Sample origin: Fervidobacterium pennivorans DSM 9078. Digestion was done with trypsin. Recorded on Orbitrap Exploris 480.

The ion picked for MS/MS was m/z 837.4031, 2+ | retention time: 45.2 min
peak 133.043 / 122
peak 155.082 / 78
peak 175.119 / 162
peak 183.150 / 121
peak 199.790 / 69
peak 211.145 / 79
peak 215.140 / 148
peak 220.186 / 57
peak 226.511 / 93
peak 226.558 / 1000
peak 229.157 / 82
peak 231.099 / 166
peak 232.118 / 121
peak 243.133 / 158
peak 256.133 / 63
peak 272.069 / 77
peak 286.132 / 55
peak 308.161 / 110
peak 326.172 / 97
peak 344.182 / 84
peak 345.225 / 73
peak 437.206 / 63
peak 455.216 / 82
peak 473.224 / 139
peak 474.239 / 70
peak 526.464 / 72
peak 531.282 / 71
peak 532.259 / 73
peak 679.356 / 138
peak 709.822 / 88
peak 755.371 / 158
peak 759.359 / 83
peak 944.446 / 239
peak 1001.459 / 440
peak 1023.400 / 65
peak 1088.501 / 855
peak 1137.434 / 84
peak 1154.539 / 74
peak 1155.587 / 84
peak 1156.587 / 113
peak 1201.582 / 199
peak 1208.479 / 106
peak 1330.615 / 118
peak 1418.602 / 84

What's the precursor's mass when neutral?
That works out to 1672.792 Da: (m/z − 1.00728) × 2.

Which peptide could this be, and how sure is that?
1. ELTEISGPSGNEDAVR	very strong, 99%

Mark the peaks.
y11 (1088.501); y10 (1001.459); y9 (944.446); y12 (1201.582); int(TE) (231.099); y1 (175.119); b2 (243.133); a2 (215.140); b4 (473.224); y13 (1330.615); b3-H2O (326.172); b3 (344.182); b4-H2O (455.216); int(GP) (155.082); y3 (345.225)

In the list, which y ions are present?
y1, y3, y9, y10, y11, y12 and y13.

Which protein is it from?
Peptidase family protein (Ferpe_1344, H9UD28), residues 7 to 22.